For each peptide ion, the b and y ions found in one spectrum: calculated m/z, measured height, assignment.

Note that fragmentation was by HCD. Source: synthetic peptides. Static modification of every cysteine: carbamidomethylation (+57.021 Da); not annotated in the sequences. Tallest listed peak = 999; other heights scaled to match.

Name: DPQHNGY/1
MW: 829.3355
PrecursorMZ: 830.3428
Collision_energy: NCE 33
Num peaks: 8
341.146 110 b3
353.146 90 y3
478.204 280 b4
490.204 999 y4
592.247 240 b5
618.263 80 y5
649.269 70 b6
715.316 599 y6

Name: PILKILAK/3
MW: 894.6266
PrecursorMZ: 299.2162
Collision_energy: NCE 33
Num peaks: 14
147.113 789 y1
166.121 20 y3²⁺
211.144 829 b2
218.150 999 y2
226.665 20 b4²⁺
283.207 20 b5²⁺
324.228 200 b3
331.234 619 y3
343.252 20 y6²⁺
444.318 270 y4
452.323 50 b4
565.407 30 b5
572.413 200 y5
685.497 80 y6

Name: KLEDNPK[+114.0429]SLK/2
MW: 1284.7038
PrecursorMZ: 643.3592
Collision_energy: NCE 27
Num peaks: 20
147.113 250 y1
242.186 210 b2
260.197 120 y2
347.229 200 y3
371.229 130 b3
486.256 490 b4
513.764 40 b8²⁺
570.306 60 b9²⁺
579.312 150 y9²⁺
589.367 40 y4
600.299 100 b5
686.420 460 y5
697.352 40 b6
800.462 609 y6
915.489 380 y7
939.489 170 b7
1026.521 170 b8
1044.532 999 y8
1139.605 270 b9
1157.616 789 y9